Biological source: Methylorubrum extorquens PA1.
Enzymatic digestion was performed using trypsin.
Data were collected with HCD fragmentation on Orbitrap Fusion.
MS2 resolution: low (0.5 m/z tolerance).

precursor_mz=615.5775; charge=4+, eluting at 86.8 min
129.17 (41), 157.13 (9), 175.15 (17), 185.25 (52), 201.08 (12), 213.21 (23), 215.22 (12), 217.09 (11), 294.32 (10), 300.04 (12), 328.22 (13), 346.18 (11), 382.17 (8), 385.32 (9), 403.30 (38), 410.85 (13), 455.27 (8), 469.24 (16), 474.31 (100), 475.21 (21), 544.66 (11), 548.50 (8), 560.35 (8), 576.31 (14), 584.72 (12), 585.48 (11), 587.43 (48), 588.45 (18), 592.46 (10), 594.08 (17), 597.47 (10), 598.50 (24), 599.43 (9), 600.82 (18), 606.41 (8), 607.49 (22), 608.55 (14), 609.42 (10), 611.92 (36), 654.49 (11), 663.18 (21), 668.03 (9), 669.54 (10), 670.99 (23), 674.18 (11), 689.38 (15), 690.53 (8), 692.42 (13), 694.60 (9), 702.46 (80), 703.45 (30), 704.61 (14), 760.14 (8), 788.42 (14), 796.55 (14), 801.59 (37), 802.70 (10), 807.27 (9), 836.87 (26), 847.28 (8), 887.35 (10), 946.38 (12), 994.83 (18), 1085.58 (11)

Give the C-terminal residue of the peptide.
Residue: arginine (R).

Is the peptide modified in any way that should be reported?
Nope.

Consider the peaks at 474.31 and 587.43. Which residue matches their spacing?
The gap comes to 113.12. The residue that fits is leucine or isoleucine (L/I), residue mass 113.08.

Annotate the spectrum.
y1 (175.15); y3 (403.30); y4 (474.31); y5 (587.43); y5++ (294.32); y6 (702.46); y7 (801.59); b2 (213.21); b6 (689.38); b7 (788.42); y1-H2O (157.13); y3-H2O (385.32); a2 (185.25); y4 isotope (475.21); y5 isotope (588.45); b6 isotope (690.53); y6 isotope (703.45); y7 isotope (802.70)

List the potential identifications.
#1 LVSEEMVASMKPGSVLVDLAVER 99%

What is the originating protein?
NAD(P) transhydrogenase subunit alpha part 1 (BK022_05945, A0A1S1P313), residues 270 to 292; it is shared, with other genes numbering 1.

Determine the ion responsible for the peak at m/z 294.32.
m/z: 294.32 | Ion: y5++ | Description: the last 5 residues (LAVER), charge 2+

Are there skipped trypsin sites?
No.